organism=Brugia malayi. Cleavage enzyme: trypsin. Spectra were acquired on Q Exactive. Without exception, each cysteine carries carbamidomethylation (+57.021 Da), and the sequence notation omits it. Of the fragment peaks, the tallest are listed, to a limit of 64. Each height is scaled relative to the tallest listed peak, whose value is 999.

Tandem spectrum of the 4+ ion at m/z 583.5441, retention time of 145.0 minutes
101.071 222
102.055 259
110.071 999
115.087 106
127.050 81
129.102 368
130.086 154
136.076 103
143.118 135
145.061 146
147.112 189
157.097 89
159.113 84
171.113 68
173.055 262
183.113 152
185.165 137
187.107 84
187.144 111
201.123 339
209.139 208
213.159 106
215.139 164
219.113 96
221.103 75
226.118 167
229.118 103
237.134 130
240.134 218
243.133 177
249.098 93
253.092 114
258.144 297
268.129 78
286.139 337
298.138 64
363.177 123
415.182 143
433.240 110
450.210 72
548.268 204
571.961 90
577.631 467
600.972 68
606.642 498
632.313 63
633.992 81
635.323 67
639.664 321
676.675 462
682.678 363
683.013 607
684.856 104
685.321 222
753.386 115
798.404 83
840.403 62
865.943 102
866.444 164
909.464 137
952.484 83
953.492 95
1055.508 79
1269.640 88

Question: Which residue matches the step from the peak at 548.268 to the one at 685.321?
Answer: The two peaks differ by 137.053; this matches histidine (H), residue mass 137.059.

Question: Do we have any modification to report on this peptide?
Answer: No reportable modification.

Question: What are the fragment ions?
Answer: 147.112 [y1+], 433.240 [y4+], 548.268 [y5+], 685.321 [y6+], 798.404 [y7+], 1055.508 [y9+], 1269.640 [y11+], 635.323 [y11++], 684.856 [y12++], 753.386 [y13++], 865.943 [y15++], 577.631 [y15+++], 909.464 [y16++], 606.642 [y16+++], 639.664 [y17+++], 682.678 [y18+++], 173.055 [b2+], 286.139 [b3+], 415.182 [b4+], 129.102 [y1-H2O+], 130.086 [y1-NH3+], 268.129 [b3-H2O+], 145.061 [a2+], 258.144 [a3+], 143.118 [int GL-CO], 159.113 [int VS-CO], 171.113 [int GL], 183.113 [int VT-H2O], 187.107 [int VS], 187.144 [int TI-CO], 201.123 [int VT], 209.139 [int HV-CO], 215.139 [int TI], 226.118 [int PQ], 229.118 [int EV], 237.134 [int HV], 243.133 [int LE], 253.092 [int HD], 363.177 [int PQH], 450.210 [int SPQH], 101.071 [immonium Q], 102.055 [immonium E], 110.071 [immonium H], 683.013 [y18+++ 13C], 866.444 [y15++ 13C]

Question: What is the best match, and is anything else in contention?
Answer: DGLEVSPQHVTIEQLHDGTQK
Certainty: 99%

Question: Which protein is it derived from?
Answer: Immunoglobulin I-set domain containing protein (Bm2092, A0A4E9FFJ6), residues 3284 to 3304 (not unique: other genes encoding it, 1).

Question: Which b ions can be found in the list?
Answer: b2, b3 and b4.